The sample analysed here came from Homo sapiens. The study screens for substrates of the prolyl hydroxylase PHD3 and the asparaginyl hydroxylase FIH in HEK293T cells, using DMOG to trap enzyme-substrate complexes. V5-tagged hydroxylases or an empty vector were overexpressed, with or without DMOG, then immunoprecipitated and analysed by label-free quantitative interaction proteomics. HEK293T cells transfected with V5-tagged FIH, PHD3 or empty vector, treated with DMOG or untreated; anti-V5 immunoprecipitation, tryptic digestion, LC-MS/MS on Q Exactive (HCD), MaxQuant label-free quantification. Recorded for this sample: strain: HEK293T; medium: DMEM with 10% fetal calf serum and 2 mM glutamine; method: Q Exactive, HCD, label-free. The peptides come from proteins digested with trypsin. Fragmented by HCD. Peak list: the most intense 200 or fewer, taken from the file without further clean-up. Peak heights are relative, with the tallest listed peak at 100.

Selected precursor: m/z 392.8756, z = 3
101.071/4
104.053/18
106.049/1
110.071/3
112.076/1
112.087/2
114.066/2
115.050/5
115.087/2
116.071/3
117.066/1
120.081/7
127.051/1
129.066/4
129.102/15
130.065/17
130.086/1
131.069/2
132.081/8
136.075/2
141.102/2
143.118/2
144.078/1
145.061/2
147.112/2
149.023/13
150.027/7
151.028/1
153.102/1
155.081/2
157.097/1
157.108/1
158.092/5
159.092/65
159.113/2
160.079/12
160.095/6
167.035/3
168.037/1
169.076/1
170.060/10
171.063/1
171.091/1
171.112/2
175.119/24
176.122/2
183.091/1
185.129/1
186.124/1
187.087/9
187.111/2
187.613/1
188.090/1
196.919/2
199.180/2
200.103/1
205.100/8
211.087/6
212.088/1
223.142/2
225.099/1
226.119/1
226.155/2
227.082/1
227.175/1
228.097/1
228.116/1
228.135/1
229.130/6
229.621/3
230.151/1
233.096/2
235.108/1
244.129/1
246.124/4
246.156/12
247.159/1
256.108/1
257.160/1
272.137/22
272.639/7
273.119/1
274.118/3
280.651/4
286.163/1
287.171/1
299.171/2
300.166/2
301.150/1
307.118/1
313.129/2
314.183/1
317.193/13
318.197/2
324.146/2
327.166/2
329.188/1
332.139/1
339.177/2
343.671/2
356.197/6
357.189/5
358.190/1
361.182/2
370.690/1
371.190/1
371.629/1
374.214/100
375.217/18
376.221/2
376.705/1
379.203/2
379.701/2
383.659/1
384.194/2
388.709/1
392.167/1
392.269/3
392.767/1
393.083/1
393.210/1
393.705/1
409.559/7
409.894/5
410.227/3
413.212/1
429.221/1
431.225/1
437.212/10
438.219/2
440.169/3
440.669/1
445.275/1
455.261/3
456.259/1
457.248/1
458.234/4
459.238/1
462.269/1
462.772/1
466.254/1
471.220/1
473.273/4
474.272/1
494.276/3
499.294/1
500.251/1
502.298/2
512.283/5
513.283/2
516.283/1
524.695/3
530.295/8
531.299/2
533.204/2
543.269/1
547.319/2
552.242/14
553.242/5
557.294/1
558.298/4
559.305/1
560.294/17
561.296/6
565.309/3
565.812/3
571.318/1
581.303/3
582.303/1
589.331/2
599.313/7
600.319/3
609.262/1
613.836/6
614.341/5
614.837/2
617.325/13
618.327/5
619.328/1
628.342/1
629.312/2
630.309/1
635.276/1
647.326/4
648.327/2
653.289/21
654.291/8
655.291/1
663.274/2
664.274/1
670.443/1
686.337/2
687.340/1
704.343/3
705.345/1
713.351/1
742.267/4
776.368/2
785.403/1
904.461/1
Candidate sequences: {"KTGSVGSWGAAR": "99%"}
Elemental formula: C50H81N17O16; Monoisotopic mass: 1175.6047 Da; Error: +0.2 ppm; Bonds covered: 9 of 11; Neutral mass: 1175.605 Da
Fragment ions: 175.119 is y1+; 246.156 is y2+; 317.193 is y3+; 374.214 is y4+; 560.294 is y5+; 280.651 is y5++; 647.326 is y6+; 704.343 is y7+; 230.151 is b2+; 287.171 is b3+; 473.273 is b5+; 530.295 is b6+; 617.325 is b7+; 157.108 is y1-H2O+; 158.092 is y1-NH3+; 229.130 is y2-NH3+; 300.166 is y3-NH3+; 357.189 is y4-NH3+; 543.269 is y5-NH3+; 272.137 is y5-NH3++; 629.312 is y6-H2O+; 686.337 is y7-H2O+; 343.671 is y7-H2O++; 437.212 is y9-NH3++; 356.197 is b4-H2O+; 455.261 is b5-H2O+; 228.135 is b5-H2O++; 512.283 is b6-H2O+; 599.313 is b7-H2O+; 445.275 is a5+; 502.298 is a6+; 589.331 is a7+; 101.071 is internal GA-CO; 117.066 is internal GS-CO; 127.051 is internal GS-H2O; 129.066 is internal GA; 129.102 is internal VG-CO; 145.061 is internal GS; 157.097 is internal VG; 200.103 is internal GAA; 226.119 is internal GSV-H2O; 244.129 is internal GSV; 246.124 is internal SW-CO; 256.108 is internal SW-H2O; 274.118 is internal SW; 301.150 is internal GSVG; 112.087 is immonium R-NH3; 159.092 is immonium W; 160.095 is immonium W M+1; 176.122 is y1+ M+1; 247.159 is y2+ M+1; 272.639 is y5-NH3++ M+1; 318.197 is y3+ M+1; 358.190 is y4-NH3+ M+1; 375.217 is y4+ M+1; 376.221 is y4+ M+2; 474.272 is b5+ M+1; 513.283 is b6-H2O+ M+1; 531.299 is b6+ M+1; 561.296 is y5+ M+1; 600.319 is b7-H2O+ M+1; 618.327 is b7+ M+1; 619.328 is b7+ M+2; 648.327 is y6+ M+1; 687.340 is y7-H2O+ M+1; 705.345 is y7+ M+1
Another precursor seems to contribute: GGGGLPPKKFGNPGER, charge 4, m/z 392.71; its peaks: 115.050 is b2+; 361.182 is y3+; 458.234 is y4+; 776.368 is y7+; 904.461 is y8+